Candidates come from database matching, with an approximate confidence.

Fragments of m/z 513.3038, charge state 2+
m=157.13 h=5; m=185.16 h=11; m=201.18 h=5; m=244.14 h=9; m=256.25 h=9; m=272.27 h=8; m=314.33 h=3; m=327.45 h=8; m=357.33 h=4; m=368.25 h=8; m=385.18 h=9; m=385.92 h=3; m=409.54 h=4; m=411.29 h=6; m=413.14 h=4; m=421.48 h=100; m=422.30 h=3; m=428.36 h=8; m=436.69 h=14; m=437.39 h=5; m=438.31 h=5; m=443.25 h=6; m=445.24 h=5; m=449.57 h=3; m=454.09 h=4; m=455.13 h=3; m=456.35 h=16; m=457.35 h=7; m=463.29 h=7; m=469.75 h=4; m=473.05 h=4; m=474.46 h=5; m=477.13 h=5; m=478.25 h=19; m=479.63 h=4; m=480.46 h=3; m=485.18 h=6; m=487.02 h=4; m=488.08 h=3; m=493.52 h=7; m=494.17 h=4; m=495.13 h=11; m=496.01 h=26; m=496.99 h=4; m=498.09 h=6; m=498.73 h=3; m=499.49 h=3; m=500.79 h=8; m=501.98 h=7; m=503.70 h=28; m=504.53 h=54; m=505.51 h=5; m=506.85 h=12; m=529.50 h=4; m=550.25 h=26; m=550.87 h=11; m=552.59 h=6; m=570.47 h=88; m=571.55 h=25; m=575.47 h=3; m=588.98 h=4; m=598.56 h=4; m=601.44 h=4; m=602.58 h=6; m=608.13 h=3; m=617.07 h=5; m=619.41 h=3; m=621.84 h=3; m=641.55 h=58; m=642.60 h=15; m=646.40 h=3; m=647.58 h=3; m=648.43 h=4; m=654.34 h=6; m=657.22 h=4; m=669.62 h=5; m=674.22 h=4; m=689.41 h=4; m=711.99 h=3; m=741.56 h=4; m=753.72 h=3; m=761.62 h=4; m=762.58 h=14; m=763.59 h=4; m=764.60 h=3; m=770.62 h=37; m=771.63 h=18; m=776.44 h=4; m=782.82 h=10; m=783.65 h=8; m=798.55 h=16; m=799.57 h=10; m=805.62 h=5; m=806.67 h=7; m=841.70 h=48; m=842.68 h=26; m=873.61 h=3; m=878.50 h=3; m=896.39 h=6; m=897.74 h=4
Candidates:
1. ALAEAPTKPK (prob. 0.99)
Modifications: none
Mass error: +1.3 ppm
Bond coverage: 6 of 9
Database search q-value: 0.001
Precursor neutral mass: 1024.593 Da
Peptide ends: one end was not made by the enzyme
Residues whose order the peaks leave open: P6-K8, P9-K10
Matched peaks: y8^2 (421.48), y5 (570.47), y6 (641.55), precursor-H2O^2 (504.53), y8 (841.70), y7 (770.62), y8 isotope (842.68), y5 isotope (571.55), y9^2 (478.25), y7 isotope (771.63), b5 (456.35), y6 isotope (642.60), b2 (185.16), b4 (385.18), b3 (256.25), y2 (244.14), b5 isotope (457.35), a4 (357.33)

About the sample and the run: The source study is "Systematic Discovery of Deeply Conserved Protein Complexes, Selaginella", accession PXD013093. Sample: Selaginella moellendorffii. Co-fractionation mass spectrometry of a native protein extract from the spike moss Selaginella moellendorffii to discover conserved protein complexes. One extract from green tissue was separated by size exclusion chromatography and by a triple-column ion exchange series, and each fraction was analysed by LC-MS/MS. Sample details: run type: fraction series; material: green tissue; extract: native protein extract, size exclusion chromatography; fraction: SEC fraction 23. Proteins were cut into peptides with trypsin. MS used: Orbitrap Fusion Lumos. Low-resolution MS/MS; allow 0.5 m/z on fragment masses.